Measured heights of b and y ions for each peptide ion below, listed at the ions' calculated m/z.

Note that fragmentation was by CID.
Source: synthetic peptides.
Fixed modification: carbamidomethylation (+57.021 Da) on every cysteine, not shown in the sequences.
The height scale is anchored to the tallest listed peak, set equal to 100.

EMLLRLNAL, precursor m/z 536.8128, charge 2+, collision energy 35
203.139 | 12 <y2>
261.090 | 7 <b2>
293.687 | 1 <y5++>
317.182 | 6 <y3>
322.183 | 1 <b5++>
350.229 | 1 <y6++>
374.174 | 5 <b3>
406.771 | 13 <y7++>
430.266 | 11 <y4>
435.747 | 2 <b7++>
471.265 | 100 <b8++>
487.258 | 10 <b4>
586.367 | 27 <y5>
643.360 | 5 <b5>
699.451 | 15 <y6>
756.444 | 5 <b6>
812.535 | 16 <y7>
870.487 | 7 <b7>
941.524 | 7 <b8>
943.576 | 1 <y8>

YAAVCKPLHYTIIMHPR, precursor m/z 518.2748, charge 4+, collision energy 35
175.119 | 1 <y1>
205.119 | 1 <y3++>
218.457 | 1 <y5+++>
235.108 | 31 <b2>
256.151 | 1 <y6+++>
270.639 | 3 <y4++>
272.172 | 13 <y2>
289.834 | 1 <y7+++>
306.145 | 14 <b3>
327.181 | 2 <y5++>
344.188 | 1 <y8+++>
347.173 | 1 <b6++>
347.516 | 1 <b9+++>
383.723 | 3 <y6++>
389.875 | 5 <y9+++>
395.699 | 1 <b7++>
405.213 | 5 <b4>
409.231 | 15 <y3>
427.569 | 1 <y10+++>
434.247 | 2 <y7++>
435.553 | 1 <b11+++>
452.241 | 1 <b8++>
459.920 | 100 <y11+++>
473.248 | 1 <b12+++>
502.618 | 6 <y12+++>
510.943 | 1 <b13+++>
520.771 | 1 <b9++>
540.271 | 19 <y4>
554.623 | 1 <b14+++>
565.244 | 1 <b5>
584.308 | 5 <y9++>
632.660 | 1 <b16+++>
640.850 | 2 <y10++>
652.826 | 2 <b11++>
653.355 | 20 <y5>
689.377 | 16 <y11++>
693.339 | 1 <b6>
709.368 | 13 <b12++>
753.424 | 9 <y12++>
766.439 | 22 <y6>
790.392 | 1 <b7>
831.431 | 6 <b14++>
833.439 | 16 <y13++>
867.487 | 8 <y7>
882.974 | 1 <y14++>
903.476 | 1 <b8>
1030.550 | 3 <y8>
1040.535 | 1 <b9>
1167.609 | 1 <y9>
1280.693 | 1 <y10>
1377.746 | 1 <y11>
1417.730 | 1 <b12>
1530.814 | 1 <b13>

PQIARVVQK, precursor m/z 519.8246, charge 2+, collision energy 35
147.113 | 1 <y1>
226.119 | 62 <b2>
275.171 | 10 <y2>
283.674 | 2 <b5++>
315.208 | 1 <y5++>
333.208 | 3 <b6++>
339.203 | 16 <b3>
374.240 | 22 <y3>
382.742 | 13 <b7++>
407.269 | 14 <y7++>
410.240 | 4 <b4>
446.772 | 60 <b8++>
471.298 | 23 <y8++>
473.308 | 6 <y4>
566.341 | 10 <b5>
629.409 | 9 <y5>
665.409 | 31 <b6>
700.446 | 44 <y6>
764.478 | 87 <b7>
813.531 | 100 <y7>
892.536 | 67 <b8>
941.589 | 8 <y8>

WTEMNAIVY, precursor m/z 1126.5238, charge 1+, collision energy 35
394.234 | 1 <y3>
417.177 | 2 <b3>
465.271 | 1 <y4>
548.217 | 4 <b4>
579.314 | 2 <y5>
662.260 | 6 <b5>
710.354 | 2 <y6>
733.297 | 15 <b6>
839.397 | 2 <y7>
846.381 | 60 <b7>
945.450 | 100 <b8>

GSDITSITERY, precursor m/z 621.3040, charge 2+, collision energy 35
182.081 | 3 <y1>
260.088 | 9 <b3>
338.182 | 14 <y2>
341.182 | 1 <y5++>
373.172 | 21 <b4>
435.222 | 1 <y7++>
467.225 | 26 <y3>
474.219 | 35 <b5>
491.764 | 1 <y8++>
530.767 | 57 <b10++>
549.277 | 3 <y9++>
561.251 | 12 <b6>
568.273 | 100 <y4>
592.793 | 1 <y10++>
674.336 | 26 <b7>
681.357 | 29 <y5>
768.389 | 78 <y6>
775.383 | 8 <b8>
869.436 | 96 <y7>
904.426 | 4 <b9>
982.520 | 6 <y8>
1060.527 | 19 <b10>
1097.547 | 2 <y9>

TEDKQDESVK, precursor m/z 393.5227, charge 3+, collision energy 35
147.113 | 4 <y1>
231.098 | 20 <b2>
246.181 | 8 <y2>
289.145 | 1 <y5++>
301.643 | 1 <b5++>
333.213 | 4 <y3>
346.124 | 10 <b3>
353.174 | 6 <y6++>
359.156 | 2 <b6++>
417.222 | 6 <y7++>
423.677 | 1 <b7++>
462.256 | 2 <y4>
467.193 | 6 <b8++>
474.735 | 100 <y8++>
539.257 | 18 <y9++>
577.283 | 3 <y5>
602.278 | 1 <b5>
705.341 | 3 <y6>
717.305 | 1 <b6>
933.380 | 1 <b8>

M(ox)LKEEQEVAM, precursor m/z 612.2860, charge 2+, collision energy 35
221.095 | 10 <y2>
261.127 | 1 <b2>
320.164 | 2 <y3>
324.157 | 1 <b5++>
388.186 | 1 <b6++>
389.222 | 2 <b3>
449.206 | 2 <y4>
452.708 | 11 <b7++>
482.226 | 1 <y8++>
502.242 | 39 <b8++>
518.264 | 1 <b4>
537.760 | 100 <b9++>
577.265 | 2 <y5>
647.307 | 2 <b5>
706.308 | 1 <y6>
775.365 | 3 <b6>
835.350 | 2 <y7>
904.408 | 9 <b7>
963.445 | 1 <y8>
1003.477 | 32 <b8>
1074.514 | 6 <b9>
1076.529 | 1 <y9>

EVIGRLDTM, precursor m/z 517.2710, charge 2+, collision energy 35
150.058 | 7 <y1>
229.118 | 23 <b2>
251.106 | 36 <y2>
278.166 | 1 <b5++>
318.163 | 1 <y5++>
342.202 | 6 <b3>
346.673 | 1 <y6++>
366.133 | 9 <y3>
392.222 | 1 <b7++>
399.224 | 1 <b4>
403.215 | 100 <y7++>
442.745 | 6 <b8++>
452.750 | 3 <y8++>
479.217 | 9 <y4>
555.325 | 4 <b5>
635.318 | 6 <y5>
668.409 | 5 <b6>
692.340 | 90 <y6>
783.436 | 13 <b7>
805.424 | 61 <y7>
884.484 | 13 <b8>
904.492 | 1 <y8>

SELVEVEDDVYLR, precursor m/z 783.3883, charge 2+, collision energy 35
288.203 | 12 <y2>
330.166 | 31 <b3>
429.234 | 22 <b4>
451.266 | 42 <y3>
455.219 | 5 <y7++>
550.335 | 40 <y4>
558.277 | 30 <b5>
569.275 | 5 <y9++>
618.809 | 16 <y10++>
657.345 | 40 <b6>
665.362 | 49 <y5>
675.351 | 32 <y11++>
786.388 | 1 <b7>
901.415 | 11 <b8>
909.431 | 100 <y7>
1008.500 | 51 <y8>
1016.442 | 8 <b9>
1115.510 | 30 <b10>
1137.542 | 76 <y9>
1236.611 | 19 <y10>
1278.574 | 12 <b11>
1349.695 | 5 <y11>
1391.658 | 14 <b12>

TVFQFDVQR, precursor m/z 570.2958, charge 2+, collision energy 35
175.119 | 2 <y1>
201.123 | 10 <b2>
259.140 | 1 <y4++>
303.178 | 7 <y2>
348.192 | 4 <b3>
396.704 | 1 <y6++>
402.246 | 4 <y3>
470.238 | 100 <y7++>
476.250 | 6 <b4>
517.273 | 12 <y4>
519.772 | 1 <y8++>
623.319 | 5 <b5>
664.341 | 30 <y5>
738.346 | 3 <b6>
792.400 | 17 <y6>
837.414 | 3 <b7>
939.468 | 55 <y7>
965.473 | 3 <b8>
1038.537 | 1 <y8>